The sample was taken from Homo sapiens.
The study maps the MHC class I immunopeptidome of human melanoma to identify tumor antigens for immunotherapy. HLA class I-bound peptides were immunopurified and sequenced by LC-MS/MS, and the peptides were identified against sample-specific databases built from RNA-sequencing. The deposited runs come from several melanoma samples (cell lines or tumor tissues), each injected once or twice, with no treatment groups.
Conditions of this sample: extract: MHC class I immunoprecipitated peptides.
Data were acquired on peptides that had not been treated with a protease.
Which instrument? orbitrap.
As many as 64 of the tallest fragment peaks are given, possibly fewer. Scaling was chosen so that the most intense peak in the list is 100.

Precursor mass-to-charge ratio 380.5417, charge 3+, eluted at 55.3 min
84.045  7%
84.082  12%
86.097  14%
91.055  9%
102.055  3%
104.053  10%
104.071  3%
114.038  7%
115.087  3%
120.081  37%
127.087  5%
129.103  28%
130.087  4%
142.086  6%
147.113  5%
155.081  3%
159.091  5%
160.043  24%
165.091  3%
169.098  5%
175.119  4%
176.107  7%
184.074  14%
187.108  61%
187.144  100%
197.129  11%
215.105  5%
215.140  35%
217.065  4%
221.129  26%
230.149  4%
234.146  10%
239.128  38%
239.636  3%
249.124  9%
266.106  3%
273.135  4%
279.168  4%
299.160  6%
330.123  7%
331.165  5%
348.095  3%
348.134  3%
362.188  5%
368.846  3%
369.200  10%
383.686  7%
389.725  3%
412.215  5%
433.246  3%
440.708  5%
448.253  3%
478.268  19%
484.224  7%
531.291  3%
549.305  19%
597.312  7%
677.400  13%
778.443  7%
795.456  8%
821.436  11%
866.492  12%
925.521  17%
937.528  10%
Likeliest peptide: DVFTKAPFSK
Estimated probability: 99%
Chemical formula: C54H82N12O15 | Precursor mass error: +0.9 ppm | Intensity explained: 34% | Residues whose order the peaks leave open: D1-V2, P7-F8
Fragment matches:
mz,ion
84.082,imm(K-NH3)
120.081,imm(F)
129.103,y1-H2O
130.087,y1-NH3
147.113,y1
187.108,a2
215.105,b2
234.146,y2
239.636,y4^2
389.725,y7^2
448.253,int FTKA
478.268,y4
531.291,y5-H2O
549.305,y5
677.400,y6
778.443,y7
925.521,y8